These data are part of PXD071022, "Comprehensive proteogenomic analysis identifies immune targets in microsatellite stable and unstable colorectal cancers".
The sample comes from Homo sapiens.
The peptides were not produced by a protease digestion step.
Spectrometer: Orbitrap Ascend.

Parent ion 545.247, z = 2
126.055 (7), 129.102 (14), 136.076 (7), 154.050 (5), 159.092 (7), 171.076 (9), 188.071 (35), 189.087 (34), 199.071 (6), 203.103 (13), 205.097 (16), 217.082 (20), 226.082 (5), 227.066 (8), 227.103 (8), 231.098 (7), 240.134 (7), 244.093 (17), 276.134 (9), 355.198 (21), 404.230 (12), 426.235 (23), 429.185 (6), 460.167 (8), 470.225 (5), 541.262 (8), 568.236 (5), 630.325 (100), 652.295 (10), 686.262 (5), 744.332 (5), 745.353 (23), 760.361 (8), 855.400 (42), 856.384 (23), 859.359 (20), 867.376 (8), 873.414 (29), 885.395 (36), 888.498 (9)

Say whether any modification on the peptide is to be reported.
No, nothing to report.

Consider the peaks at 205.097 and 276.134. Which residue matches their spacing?
Spacing 71.037 -> alanine (A), residue mass 71.037.

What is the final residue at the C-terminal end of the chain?
W, that is, tryptophan.

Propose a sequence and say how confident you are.
1. SEQDPEKAW, probability 99%

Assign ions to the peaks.
y5 = 630.325 | y7-H2O = 855.400 | b8 = 885.395 | a2 = 189.087 | y7 = 873.414 | y6 = 745.353 | internal-PEKA = 426.235 | y7-NH3 = 856.384 | internal-PEK = 355.198 | b2 = 217.082 | internal-QD = 244.093 | y1 = 205.097 | y3 = 404.230 | y2 = 276.134 | internal-PE = 227.103 | b4 = 460.167 | imm. W = 159.092 | b2-H2O = 199.071 | b6 = 686.262 | internal-DPEK = 470.225

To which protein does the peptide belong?
Proline-rich acidic protein 1 (PRAP1, Q96NZ9), residues 37 to 45.

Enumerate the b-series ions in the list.
b2, b4, b6 and b8.